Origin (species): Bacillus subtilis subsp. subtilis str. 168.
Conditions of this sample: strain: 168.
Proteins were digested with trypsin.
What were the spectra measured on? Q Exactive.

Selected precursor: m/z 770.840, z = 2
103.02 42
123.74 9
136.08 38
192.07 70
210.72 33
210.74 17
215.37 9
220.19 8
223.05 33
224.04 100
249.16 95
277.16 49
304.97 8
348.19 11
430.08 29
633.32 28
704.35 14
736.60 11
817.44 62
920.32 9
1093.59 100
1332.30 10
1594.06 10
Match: DTFGEGETAAFHMK [60%]
Identified fragments: y5 (633.32), y6 (704.35)